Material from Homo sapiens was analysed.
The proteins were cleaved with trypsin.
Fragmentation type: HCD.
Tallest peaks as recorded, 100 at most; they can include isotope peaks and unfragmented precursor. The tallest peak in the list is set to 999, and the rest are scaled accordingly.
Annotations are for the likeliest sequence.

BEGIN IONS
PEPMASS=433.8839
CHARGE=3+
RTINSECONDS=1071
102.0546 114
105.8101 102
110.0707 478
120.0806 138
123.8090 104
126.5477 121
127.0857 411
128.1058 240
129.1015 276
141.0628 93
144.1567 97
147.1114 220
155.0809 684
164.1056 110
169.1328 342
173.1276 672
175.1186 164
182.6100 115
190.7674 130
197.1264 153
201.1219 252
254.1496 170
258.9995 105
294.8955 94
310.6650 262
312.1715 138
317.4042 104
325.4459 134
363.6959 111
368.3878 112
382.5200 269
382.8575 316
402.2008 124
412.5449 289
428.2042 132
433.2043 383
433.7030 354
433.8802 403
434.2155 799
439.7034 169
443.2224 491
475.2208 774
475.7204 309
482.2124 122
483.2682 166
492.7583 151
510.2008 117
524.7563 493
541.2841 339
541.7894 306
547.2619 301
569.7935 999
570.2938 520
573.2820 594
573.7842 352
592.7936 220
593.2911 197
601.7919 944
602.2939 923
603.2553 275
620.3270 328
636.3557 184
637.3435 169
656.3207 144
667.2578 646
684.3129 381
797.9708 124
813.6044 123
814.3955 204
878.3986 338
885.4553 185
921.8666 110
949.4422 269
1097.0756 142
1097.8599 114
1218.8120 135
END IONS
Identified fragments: 175.1186 y1 +R, 547.2619 y4 +QM(ox)P, 878.3986 y7 +GHH, 439.7034 y7^2+, 949.4422 y8 +A, 475.2208 y8^2+, 524.7563 y9^2+ +V, 573.2820 y10^2+ +P, 601.7919 y11^2+ +G, 155.0809 b2 +PG, 483.2682 y4-64, 620.3270 y5-64, 443.2224 y8-64^2+, 492.7583 y9-64^2+, 541.2841 y10-64^2+, 569.7935 y11-64^2+, 127.0857 a2, 428.2042 prec-17^3+, 433.8802 prec^3+, 254.1496 int. GPV, 110.0707 immonium H, 475.7204 y8^2+ M+1, 541.7894 y10-64^2+ M+1, 570.2938 y11-64^2+ M+1, 573.7842 y10^2+ M+1, 602.2939 y11^2+ M+1
Sequence: PGPVAGHHQM(ox)PR (prob. 0.99)
Chemical formula: C55H86N20O15S | Error: -0.3 ppm | Matched intensity: 52% | Bond coverage: 7 of 11 | Protein: Protein transport protein Sec31A (SEC31A, O94979) | Position in protein: 814-825 | Precursor neutral mass: 1298.630 Da